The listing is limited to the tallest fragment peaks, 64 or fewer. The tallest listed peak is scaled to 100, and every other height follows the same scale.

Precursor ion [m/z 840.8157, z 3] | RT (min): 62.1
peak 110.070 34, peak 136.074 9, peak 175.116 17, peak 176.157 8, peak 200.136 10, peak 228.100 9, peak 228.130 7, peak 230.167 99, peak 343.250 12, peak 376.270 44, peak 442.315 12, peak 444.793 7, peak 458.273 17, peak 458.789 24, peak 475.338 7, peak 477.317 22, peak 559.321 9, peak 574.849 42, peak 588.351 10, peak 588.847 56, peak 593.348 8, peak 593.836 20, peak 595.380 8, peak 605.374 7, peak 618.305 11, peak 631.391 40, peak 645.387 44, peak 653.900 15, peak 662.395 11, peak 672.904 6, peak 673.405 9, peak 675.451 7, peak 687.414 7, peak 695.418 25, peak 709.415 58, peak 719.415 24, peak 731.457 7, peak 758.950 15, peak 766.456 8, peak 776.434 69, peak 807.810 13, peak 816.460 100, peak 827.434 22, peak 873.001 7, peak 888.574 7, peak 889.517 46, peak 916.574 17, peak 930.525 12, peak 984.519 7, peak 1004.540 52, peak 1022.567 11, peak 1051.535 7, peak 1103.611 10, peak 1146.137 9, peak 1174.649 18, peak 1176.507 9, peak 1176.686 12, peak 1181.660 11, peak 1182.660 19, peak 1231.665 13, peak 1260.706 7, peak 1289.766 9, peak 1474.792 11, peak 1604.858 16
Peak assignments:
376.270	y1 +K(+229.16)
477.317	y2 +T
605.374	y3 +Q
662.395	y4 +G
719.415	y5 +G
776.434	y6 +G
889.517	y7 +I
1004.540	y8 +D
1103.611	y9 +V
1231.665	y10 +Q
1604.858	y13 +PYI
458.273	b1 +(+229.16)-K(+100.02)
559.321	b2 +T
916.574	b3 +K(+229.16)
458.789	b3(2+)
1176.686	b5 +PY
588.847	b5(2+)
1289.766	b6 +I
645.387	b6(2+)
709.415	b7(2+) +Q
758.950	b8(2+) +V
816.460	b9(2+) +D
873.001	b10(2+) +I
1022.567	b14(2+)
588.351	y3-NH3
888.574	a3
200.136	internal QV-CO
228.130	internal QV
731.457	internal K(+229.16)PYI
136.074	Y immonium
230.167	intact tag
Top hit: (+229.16)-K(+100.02)TK(+229.16)PYIQVDIGGGQTK(+229.16) (90%)
PTMs: a TMT 6/10/11-plex tag on the N-terminus, succinylation on K1, a TMT 6/10/11-plex tag on K3 and a TMT 6/10/11-plex tag on K16 | Molecular formula: C105[13C]12H193N24[15N]3O33 | Theoretical neutral mass: 2519.4568 Da | Bond coverage: 14 of 15 | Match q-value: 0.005 | Protein's organism: Mus musculus | Precursor neutral mass: 2519.425 Da | Residues the ladder does not order: P4-Y5

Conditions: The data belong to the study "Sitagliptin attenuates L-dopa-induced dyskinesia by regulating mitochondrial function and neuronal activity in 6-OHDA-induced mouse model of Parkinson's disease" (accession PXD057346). Sample: Mus musculus. Sample details: run type: fraction series; material: striatum; mixed conditions: vehicle + L-dopa and sitagliptin + L-dopa; fraction: fraction 09. Proteins were proteolysed with trypsin. Instrument = Orbitrap Exploris 240; fragmentation = HCD.